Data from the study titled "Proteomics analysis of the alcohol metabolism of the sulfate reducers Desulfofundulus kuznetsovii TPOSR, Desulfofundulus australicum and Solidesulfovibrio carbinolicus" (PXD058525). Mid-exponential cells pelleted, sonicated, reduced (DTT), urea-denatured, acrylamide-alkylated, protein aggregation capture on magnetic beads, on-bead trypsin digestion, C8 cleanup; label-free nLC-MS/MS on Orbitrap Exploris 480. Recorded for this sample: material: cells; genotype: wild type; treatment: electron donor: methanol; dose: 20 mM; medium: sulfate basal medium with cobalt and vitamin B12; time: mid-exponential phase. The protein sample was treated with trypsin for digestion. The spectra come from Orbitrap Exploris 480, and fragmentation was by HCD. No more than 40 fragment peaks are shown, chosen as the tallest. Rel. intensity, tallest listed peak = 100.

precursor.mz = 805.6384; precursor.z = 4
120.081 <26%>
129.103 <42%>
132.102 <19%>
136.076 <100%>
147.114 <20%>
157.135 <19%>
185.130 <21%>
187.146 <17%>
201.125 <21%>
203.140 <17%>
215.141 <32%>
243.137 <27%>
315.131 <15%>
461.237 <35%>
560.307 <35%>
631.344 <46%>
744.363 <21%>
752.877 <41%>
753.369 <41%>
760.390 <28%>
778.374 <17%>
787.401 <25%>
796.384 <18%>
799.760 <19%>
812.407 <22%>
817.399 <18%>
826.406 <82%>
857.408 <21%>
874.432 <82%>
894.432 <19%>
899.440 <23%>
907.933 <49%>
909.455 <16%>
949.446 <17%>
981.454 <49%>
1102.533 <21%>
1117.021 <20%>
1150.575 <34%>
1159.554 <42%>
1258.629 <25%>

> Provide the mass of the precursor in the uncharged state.
That works out to 3218.524 Da: (m/z − 1.00728) × 4.

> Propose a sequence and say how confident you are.
EIIDGKHDELPEGAFYM[Oxidation]VGDINEAVENAK
Est. probability: 99%

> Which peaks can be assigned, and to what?
y1 (147.114); y4 (461.237); y5 (560.307); y6 (631.344); y7 (760.390); y8 (874.432); y10 (1102.533); y11 (1159.554); y12 (1258.629); b2 (243.137); b10 (1150.575); b14++ (752.877); b15++ (826.406); b16++ (907.933); b17++ (981.454); b20++ (1117.021); y1-H2O (129.103); y2-NH3 (201.125); y8-NH3 (857.408); b14-NH3++ (744.363); b15-H2O++ (817.399); a2 (215.141); int. NEA (315.131); F immonium (120.081); Y immonium (136.076)

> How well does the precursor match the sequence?
With a calculated m/z of 805.6342, the error comes to +5.2 ppm.

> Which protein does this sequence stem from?
ATP synthase subunit beta (atpD, A0A4P6I4U9, Solidesulfovibrio carbinolicus), residues 440 to 468.